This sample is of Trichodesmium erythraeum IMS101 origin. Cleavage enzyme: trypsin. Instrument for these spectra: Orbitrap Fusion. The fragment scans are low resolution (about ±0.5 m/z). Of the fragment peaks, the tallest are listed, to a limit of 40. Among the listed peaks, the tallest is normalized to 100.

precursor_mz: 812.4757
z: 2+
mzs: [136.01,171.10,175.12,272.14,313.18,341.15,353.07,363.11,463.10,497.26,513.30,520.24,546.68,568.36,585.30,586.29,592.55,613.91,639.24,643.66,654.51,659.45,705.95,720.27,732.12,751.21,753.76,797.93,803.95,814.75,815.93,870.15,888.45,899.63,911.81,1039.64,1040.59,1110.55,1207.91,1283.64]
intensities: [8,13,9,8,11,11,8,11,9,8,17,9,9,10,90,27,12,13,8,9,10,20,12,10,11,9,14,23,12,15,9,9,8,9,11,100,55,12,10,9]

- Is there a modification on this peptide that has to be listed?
  No reportable modification.

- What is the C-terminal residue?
  It is arginine (R).

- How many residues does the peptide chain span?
  The peptide has 14 residues.

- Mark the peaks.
  175.12 [y1 +R] | 1039.64 [y9] | 520.24 [y9++] | 1283.64 [y11 +ED] | 341.15 [b3 +ALR] | 585.30 [b5 +ED] | 1110.55 [b10] | 568.36 [b5-NH3] | 313.18 [a3] | 497.26 [y4-NH3 or b9-H2O++] | 586.29 [b5 iso1] | 1040.59 [y9 iso1]

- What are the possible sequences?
  ALREDPELSVILLR (firm, 99%)

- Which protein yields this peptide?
  Global nitrogen regulator (ntcA, Q93DR1), residues 111 to 124 (shared; other genes: 1).

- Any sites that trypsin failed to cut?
  The missed-cleavage count is 1, with no cut after R3.

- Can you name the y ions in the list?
  y1, y9 and y11.

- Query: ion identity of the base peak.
  m/z 1039.64 is due to y9, that is, the last 9 residues (PELSVILLR), charge 1+.